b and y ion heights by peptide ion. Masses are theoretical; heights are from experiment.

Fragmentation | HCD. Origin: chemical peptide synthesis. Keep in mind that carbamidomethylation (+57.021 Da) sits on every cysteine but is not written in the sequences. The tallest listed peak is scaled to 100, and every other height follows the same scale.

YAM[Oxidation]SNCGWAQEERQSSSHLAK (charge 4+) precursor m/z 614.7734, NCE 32
147.113	4	y1+
218.150	7	y2+
235.108	6	b2+
331.234	6	y3+
382.143	8	b3+
468.293	1	y4+
469.175	2	b4+
490.915	4	y13+++
507.278	3	y9++
555.325	2	y5+
571.799	12	y10++
583.218	3	b5+
625.292	3	y16+++
636.321	23	y11++
642.357	3	y6+
700.350	50	y12++
729.389	3	y7+
735.868	100	y13++
743.249	2	b6+
800.270	9	b7+
828.908	23	y14++
857.419	19	y15++
937.434	5	y16++
994.456	2	y17++
1037.972	2	y18++

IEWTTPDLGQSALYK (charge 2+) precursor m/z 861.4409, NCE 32
147.113	8	y1+
243.134	49	b2+
310.176	16	y2+
423.260	6	y3+
429.213	13	b3+
494.297	7	y4+
530.261	8	b4+
546.290	13	y10++
581.329	14	y5+
596.814	7	y11++
631.309	2	b5+
709.388	4	y6+
766.409	21	y7+
879.493	20	y8+
994.520	7	y9+
1091.573	100	y10+
1192.621	21	y11+
1293.668	16	y12+
1479.748	5	y13+

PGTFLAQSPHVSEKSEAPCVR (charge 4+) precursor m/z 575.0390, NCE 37
155.081	36	b2+
175.119	21	y1+
256.129	24	b3+
266.139	27	y4++
274.187	4	y2+
403.198	13	b4+
421.212	9	y11+++
434.218	17	y3+
466.898	7	y12+++
473.742	6	y8++
499.249	5	y13+++
516.282	10	b5+
518.764	7	b10++
531.271	100	y4+
568.298	4	b11++
581.780	9	y10++
587.319	5	b6+
594.625	4	y16+++
602.308	51	y5+
631.314	10	y11++
699.843	30	y12++
715.377	4	b7+
731.350	27	y6+
748.370	37	y13++
791.886	20	y14++
802.409	4	b8+
818.383	47	y7+
855.915	4	y15++
891.434	36	y16++
946.477	13	y8+
947.976	7	y17++
1075.520	9	y9+
1162.552	39	y10+
1261.620	19	y11+
1398.679	5	y12+
1495.732	7	y13+

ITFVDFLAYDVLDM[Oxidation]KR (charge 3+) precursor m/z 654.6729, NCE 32
175.119	31	y1+
215.139	100	b2+
225.628	2	y3++
283.142	2	y4++
303.214	11	y2+
339.684	5	y5++
389.218	8	y6++
446.731	6	y7++
450.249	34	y3+
461.276	4	b4+
528.263	22	y8++
563.782	29	y9++
565.276	40	y4+
576.303	5	b5+
620.324	23	y10++
678.360	42	y5+
693.858	22	y11++
723.371	6	b6+
751.371	37	y12++
777.429	35	y6+
800.906	24	y13++
874.440	20	y14++
892.456	48	y7+
894.450	6	b15++
924.964	10	y15++
1055.519	60	y8+
1126.556	70	y9+
1239.640	20	y10+
1386.709	6	y11+
1501.736	10	y12+
1600.804	1	y13+

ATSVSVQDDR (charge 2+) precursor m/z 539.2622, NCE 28
173.092	16	b2+
175.119	5	y1+
260.124	5	b3+
290.146	6	y2+
359.193	4	b4+
360.170	2	y6++
405.173	8	y3+
409.704	3	y7++
446.225	2	b5+
453.220	4	y8++
503.744	3	y9++
533.231	23	y4+
632.300	21	y5+
719.332	100	y6+
818.400	15	y7+
905.432	38	y8+

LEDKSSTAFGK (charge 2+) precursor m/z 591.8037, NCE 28
147.113	14	y1+
204.134	41	y2+
243.134	36	b2+
351.203	23	y3+
358.161	23	b3+
413.227	14	y8++
422.240	9	y4+
470.740	100	y9++
486.256	9	b4+
523.287	5	y5+
535.262	36	y10++
573.288	9	b5+
610.320	23	y6+
697.352	73	y7+
825.446	23	y8+
832.405	14	b8+
940.473	68	y9+
979.473	14	b9+
1036.495	5	b10+
1069.516	14	y10+

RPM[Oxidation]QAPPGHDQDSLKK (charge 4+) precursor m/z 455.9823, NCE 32
147.113	15	y1+
201.102	9	b3++
238.166	2	y4++
254.161	52	b2+
265.131	21	b4++
275.208	11	y2+
300.650	9	b5++
388.292	1	y3+
401.197	31	b3+
407.879	9	y11+++
475.324	10	y4+
485.751	12	y8++
514.262	8	y9++
529.255	73	b4+
562.788	61	y10++
590.351	2	y5+
600.292	21	b5+
611.315	100	y11++
646.833	2	y12++
718.409	4	y6+
833.436	6	y7+
970.495	2	y8+
1027.517	5	y9+
1124.569	9	y10+

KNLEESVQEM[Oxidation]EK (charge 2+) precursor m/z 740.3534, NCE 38
147.113	100	y1+
243.145	63	b2+
276.155	50	y2+
356.229	42	b3+
423.191	96	y3+
485.272	17	b4+
552.233	54	y4+
614.314	21	b5+
680.292	54	y5+
701.346	21	b6+
779.360	29	y6+
800.415	42	b7+
866.392	33	y7+
928.473	21	b8+
995.435	42	y8+
1057.516	8	b9+
1124.478	25	y9+
1237.562	17	y10+
1351.605	8	y11+

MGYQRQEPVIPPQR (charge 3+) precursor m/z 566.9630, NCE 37
175.119	12	y1+
189.069	5	b2+
200.619	1	y3++
249.145	16	y4++
303.178	2	y2+
352.133	2	b3+
382.679	1	b6++
400.230	21	y3+
447.200	4	b7++
495.727	10	b8++
497.283	100	y4+
610.367	25	y5+
636.292	5	b5+
674.378	3	y11++
709.436	6	y6+
755.910	5	y12++
764.351	4	b6+
784.421	21	y13++
806.488	19	y7+
893.393	19	b7+
935.531	1	y8+
1089.515	10	b9+
1202.599	1	b10+